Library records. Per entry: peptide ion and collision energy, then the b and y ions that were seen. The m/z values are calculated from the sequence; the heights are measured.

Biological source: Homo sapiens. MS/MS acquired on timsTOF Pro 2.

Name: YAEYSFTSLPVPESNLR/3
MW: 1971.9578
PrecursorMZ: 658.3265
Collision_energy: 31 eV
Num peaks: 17
235.108 301 b2
358.190 411 y6(2+)
364.150 265 b3
456.251 373 y8(2+)
489.278 221 y4
527.214 190 b4
618.321 172 y5
715.373 999 y6
761.314 181 b6
814.442 232 y7
862.362 192 b7
869.936 93 y15(2+)
911.495 362 y8
949.394 130 b8
1062.478 210 b9
1111.611 221 y10
1258.599 214 b11

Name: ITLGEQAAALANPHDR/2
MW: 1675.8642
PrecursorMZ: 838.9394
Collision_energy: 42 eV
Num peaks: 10
514.287 735 b5
524.258 814 y4
638.300 706 y5
709.338 742 y6
713.383 592 b7
784.420 663 b8
822.422 549 y7
893.459 549 y8
964.496 999 y9
1035.533 978 y10

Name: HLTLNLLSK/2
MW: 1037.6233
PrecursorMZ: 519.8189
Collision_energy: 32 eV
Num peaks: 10
234.145 759 y2
352.198 633 b3
460.313 858 y4
579.325 596 b5
687.440 680 y6
692.409 565 b6
788.488 853 y7
805.493 277 b7
892.525 884 b8
901.572 999 y8

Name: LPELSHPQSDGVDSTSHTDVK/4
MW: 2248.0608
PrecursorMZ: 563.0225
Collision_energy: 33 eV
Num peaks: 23
246.181 612 y2
339.184 716 b6(2+)
340.187 212 b3
343.677 533 y6(2+)
361.208 782 y3
437.717 250 y8(2+)
462.256 508 y4
495.230 629 y9(2+)
495.256 566 b9(2+)
599.315 953 y5
630.789 46 y12(2+)
630.815 845 b12(2+)
686.347 524 y6
738.334 849 y14(2+)
786.860 999 y15(2+)
787.394 691 y7
874.427 279 y8
955.448 296 y18(2+)
989.453 304 y9
989.505 308 b9
1019.969 429 y19(2+)
1088.522 433 y10
1161.553 200 b11

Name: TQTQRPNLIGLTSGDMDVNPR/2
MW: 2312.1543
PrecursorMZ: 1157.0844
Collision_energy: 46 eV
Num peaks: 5
386.215 999 y3
485.283 687 y4
615.321 643 b5
1204.563 490 y11
1261.584 363 y12

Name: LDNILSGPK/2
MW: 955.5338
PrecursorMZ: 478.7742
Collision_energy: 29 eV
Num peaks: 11
229.118 27 b2
244.166 303 y2
301.187 525 y3
343.161 434 b3
388.219 340 y4
456.245 209 b4
501.303 972 y5
614.387 999 y6
713.383 281 b7
728.430 777 y7
843.457 742 y8